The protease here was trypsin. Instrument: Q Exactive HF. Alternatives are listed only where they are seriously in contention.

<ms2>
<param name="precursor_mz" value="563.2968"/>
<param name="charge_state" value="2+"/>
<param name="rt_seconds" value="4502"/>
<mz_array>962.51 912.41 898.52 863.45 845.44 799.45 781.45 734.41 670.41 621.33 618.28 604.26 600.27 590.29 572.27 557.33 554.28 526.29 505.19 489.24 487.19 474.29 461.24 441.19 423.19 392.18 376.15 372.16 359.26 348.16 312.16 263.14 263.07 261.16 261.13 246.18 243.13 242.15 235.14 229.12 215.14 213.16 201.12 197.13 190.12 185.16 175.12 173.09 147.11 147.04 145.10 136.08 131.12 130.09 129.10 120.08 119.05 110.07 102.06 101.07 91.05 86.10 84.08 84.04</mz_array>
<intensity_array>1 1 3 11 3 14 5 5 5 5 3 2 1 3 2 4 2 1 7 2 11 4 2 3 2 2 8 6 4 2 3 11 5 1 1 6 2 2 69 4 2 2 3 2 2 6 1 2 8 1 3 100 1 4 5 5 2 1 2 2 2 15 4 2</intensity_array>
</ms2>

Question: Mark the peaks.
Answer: 84.04 imm(E-H2O), 84.08 imm(K-NH3), 86.10 imm(L/I), 102.06 imm(E), 129.10 y1-H2O+, 130.09 y1-NH3+, 136.08 imm(Y), 147.11 y1+, 185.16 internal IV-CO, 201.12 internal VE-CO, 213.16 internal IV, 215.14 internal EI-CO, 229.12 internal VE, 235.14 a2+, 243.13 internal EI, 246.18 y2+, 261.13 internal IM[Oxidation], 263.07 internal M[Oxidation]D, 263.14 b2+, 359.26 y3+, 376.15 internal IM[Oxidation]D, 392.18 b3+, 474.29 y4+, 489.24 internal VEIM[Oxidation], 505.19 internal EIM[Oxidation]D, 557.33 y5-CH4SO+, 621.33 y5+, 670.41 y6-CH4SO+, 734.41 y6+, 799.45 y7-CH4SO+, 845.44 y7-H2O+, 863.45 y7+, 898.52 y8-CH4SO+, 962.51 y8+

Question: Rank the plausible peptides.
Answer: YVEIM[Oxidation]DIVK
Assignment confidence: 0.99
Alternatives: n/a

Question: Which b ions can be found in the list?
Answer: b2 and b3.

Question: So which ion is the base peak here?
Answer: At m/z 136.08 the ion is imm(Y), which denotes the immonium ion of tyrosine.